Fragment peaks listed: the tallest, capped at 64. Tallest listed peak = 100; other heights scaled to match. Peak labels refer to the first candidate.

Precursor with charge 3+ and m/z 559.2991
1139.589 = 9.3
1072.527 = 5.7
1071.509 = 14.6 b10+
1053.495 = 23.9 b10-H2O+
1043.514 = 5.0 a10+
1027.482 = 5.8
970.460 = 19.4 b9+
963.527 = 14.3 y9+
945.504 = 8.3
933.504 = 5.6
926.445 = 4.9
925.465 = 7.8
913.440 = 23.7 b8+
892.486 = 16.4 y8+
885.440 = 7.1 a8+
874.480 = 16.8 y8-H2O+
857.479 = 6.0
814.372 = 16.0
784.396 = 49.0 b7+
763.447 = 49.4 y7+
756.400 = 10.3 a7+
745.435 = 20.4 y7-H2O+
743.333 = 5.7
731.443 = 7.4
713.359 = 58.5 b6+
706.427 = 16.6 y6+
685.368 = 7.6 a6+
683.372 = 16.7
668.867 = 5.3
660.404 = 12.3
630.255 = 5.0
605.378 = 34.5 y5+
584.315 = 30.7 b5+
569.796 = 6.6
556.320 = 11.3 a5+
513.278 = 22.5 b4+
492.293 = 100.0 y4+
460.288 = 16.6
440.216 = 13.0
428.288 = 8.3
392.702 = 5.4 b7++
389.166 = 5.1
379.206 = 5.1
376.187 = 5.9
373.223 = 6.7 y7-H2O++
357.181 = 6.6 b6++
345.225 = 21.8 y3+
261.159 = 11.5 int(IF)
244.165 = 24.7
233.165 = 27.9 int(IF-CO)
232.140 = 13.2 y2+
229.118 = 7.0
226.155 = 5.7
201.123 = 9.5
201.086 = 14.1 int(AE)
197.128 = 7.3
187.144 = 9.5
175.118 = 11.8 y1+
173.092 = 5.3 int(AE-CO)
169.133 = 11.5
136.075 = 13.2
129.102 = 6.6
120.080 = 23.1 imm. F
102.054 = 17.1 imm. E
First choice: DRLQAEAEGTIFLGR (prob. 0.99)
PTMs: none; Chemical formula: C72H118N22O24; Mass error: +3.9 ppm; Bonds covered: 11 of 14; Protein: Rhoptry neck protein 2 (RON2, B6KV60); Position in protein: 986-1000; Measured neutral mass: 1674.875 Da

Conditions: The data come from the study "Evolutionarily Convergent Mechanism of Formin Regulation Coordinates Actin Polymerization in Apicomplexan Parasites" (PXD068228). The sample is from Toxoplasma gondii ME49. The sample: strain: ME49; extract: in-gel tryptic digest. Cleavage enzyme: trypsin. Measured on Orbitrap Eclipse.